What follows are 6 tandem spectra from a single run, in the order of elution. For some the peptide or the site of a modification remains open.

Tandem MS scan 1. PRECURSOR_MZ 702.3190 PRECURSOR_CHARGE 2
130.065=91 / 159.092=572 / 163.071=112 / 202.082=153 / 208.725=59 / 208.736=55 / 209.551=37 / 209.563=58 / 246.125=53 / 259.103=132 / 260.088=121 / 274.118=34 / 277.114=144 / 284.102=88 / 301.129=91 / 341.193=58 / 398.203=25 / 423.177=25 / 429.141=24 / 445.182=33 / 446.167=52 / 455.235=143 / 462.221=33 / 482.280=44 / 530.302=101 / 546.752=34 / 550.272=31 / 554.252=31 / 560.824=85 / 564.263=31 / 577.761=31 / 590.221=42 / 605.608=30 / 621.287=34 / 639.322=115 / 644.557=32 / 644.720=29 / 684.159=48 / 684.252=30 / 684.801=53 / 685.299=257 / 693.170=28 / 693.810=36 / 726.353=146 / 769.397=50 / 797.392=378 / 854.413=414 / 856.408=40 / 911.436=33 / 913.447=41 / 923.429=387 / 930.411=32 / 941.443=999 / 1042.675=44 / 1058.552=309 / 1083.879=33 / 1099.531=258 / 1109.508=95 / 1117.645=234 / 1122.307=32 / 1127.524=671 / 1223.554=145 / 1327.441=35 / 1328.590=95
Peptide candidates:
* SPRNPSSAGSWNSG (99%)
Marked peaks:
imm(W)	159.092
y2	163.071
internal NS	202.082
internal SW-CO	246.125
y3-H2O	259.103
y3-NH3	260.088
internal SW	274.118
y3	277.114
internal WN	301.129
b3	341.193
y4-H2O	445.182
y4-NH3	446.167
b4	455.235
b10-H2O 2+	462.221
b11 2+	564.263
y6-NH3	590.221
b12 2+	621.287
b6	639.322
prec-NH3 2+	693.810
b7	726.353
a8	769.397
b8	797.392
b9	854.413
a10	913.447
b10-H2O	923.429
b10	941.443
a11	1099.531
b11-H2O	1109.508
b11	1127.524
b12-H2O	1223.554
b13	1328.590

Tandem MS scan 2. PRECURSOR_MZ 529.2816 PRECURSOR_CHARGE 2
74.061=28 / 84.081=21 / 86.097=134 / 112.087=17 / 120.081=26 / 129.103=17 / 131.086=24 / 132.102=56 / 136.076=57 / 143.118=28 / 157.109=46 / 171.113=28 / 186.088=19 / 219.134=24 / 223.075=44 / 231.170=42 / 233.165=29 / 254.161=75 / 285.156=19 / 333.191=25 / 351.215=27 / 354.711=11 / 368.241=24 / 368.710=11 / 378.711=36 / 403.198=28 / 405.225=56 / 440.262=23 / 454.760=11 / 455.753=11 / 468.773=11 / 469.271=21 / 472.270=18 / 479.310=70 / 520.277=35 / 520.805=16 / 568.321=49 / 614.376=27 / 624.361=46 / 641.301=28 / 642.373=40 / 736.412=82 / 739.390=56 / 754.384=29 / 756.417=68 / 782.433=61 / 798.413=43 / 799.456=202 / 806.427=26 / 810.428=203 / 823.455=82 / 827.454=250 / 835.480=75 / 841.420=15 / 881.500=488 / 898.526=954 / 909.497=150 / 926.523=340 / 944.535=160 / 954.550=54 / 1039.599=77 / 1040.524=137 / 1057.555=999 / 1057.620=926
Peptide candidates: none found
Seems to contain ions of: RPPKYNAVL, 2+, precursor 529.31. Ions: y1 132.102, y2 231.170, b2 254.161, b3 351.215, b4 479.310, b5 642.373, b6 756.417, b7 827.454, b8 926.523

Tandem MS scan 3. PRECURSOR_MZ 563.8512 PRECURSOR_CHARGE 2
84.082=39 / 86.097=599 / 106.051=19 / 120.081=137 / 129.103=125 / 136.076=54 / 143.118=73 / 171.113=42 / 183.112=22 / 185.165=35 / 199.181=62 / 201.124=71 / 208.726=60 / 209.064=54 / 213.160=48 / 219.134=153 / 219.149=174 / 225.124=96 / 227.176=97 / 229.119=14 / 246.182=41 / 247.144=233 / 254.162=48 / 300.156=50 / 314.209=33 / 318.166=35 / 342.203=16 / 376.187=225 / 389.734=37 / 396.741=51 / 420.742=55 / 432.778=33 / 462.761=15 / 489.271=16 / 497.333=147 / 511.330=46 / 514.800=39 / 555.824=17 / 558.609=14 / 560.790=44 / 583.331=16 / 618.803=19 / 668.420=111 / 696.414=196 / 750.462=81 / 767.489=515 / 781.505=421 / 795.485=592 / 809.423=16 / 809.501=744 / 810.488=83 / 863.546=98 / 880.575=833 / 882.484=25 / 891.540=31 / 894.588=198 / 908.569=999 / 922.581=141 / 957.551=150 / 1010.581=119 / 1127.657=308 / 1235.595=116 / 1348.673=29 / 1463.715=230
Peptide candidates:
* RPKSNIVLLS (95%)
Marked peaks:
imm(K-NH3)	84.082
imm(L/I)	86.097
y1	106.051
y2-H2O	201.124
y2	219.134
b2	254.162
y3-H2O	314.209
b7-NH3 2+	389.734
b9 2+	511.330
b5	583.331
a6	668.420
b6	696.414
a7	767.489
b7	795.485
a8	880.575
b8-NH3	891.540
b8	908.569

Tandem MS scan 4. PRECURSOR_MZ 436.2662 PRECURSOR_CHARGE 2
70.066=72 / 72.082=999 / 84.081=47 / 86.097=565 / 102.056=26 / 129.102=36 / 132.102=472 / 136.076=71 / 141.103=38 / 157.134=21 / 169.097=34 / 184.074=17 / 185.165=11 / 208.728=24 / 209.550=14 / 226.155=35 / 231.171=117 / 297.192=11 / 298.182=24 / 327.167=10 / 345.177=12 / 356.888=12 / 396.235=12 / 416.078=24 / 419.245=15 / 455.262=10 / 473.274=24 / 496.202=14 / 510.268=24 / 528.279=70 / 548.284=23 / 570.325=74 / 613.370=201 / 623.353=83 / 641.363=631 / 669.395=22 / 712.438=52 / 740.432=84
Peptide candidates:
* APKGSSLVL (45%)
* KPQSSLVI (40%)
* something else (15%)
The evidence is split between these peptides.
Marked peaks for the first candidate:
imm(P)	70.066
imm(V)	72.082
imm(K-NH3)	84.081
imm(L/I)	86.097
y1	132.102
a2	141.103
b2	169.097
internal PK	226.155
y2	231.171
b3	297.192
internal GSSL	345.177
b6-H2O	510.268
b6	528.279
internal PKGSSL	570.325
a7	613.370
b7-H2O	623.353
b7	641.363
a8	712.438
b8	740.432

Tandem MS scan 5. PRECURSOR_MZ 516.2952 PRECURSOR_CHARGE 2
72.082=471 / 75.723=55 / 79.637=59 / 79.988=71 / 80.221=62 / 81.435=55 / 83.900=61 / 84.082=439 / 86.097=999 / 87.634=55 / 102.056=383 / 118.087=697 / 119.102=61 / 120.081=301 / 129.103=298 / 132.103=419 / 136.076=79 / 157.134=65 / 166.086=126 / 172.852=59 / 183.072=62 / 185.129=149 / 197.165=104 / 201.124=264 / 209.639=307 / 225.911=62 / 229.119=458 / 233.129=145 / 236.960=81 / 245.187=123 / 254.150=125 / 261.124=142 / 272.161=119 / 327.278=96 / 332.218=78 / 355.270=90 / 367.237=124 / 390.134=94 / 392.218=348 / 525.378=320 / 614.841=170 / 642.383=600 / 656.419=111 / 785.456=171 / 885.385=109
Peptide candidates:
* KIIGIMEEV (90%)
Marked peaks:
imm(V)	72.082
imm(K-NH3)	84.082
imm(L/I)	86.097
imm(E)	102.056
y1	118.087
y2-H2O	229.119
a3	327.278
b3	355.270
internal MEE	390.134
b5	525.378
b6	656.419
b7	785.456

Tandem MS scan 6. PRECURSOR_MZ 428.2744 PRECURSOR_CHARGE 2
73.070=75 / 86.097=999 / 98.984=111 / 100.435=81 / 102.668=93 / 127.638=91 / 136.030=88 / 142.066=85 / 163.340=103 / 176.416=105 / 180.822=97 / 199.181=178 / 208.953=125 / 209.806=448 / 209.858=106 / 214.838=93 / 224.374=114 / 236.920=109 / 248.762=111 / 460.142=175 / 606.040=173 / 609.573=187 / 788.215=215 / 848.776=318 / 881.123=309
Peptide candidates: unknown

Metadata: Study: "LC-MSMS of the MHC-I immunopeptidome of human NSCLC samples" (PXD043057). Organism(s): Homo sapiens. The sample: material: lung tumor tissue; clinical group: non-small cell lung carcinoma; extract: MHC class I immunoprecipitation (W6/32), eluted peptides. Protease: none. Spectrometer: orbitrap.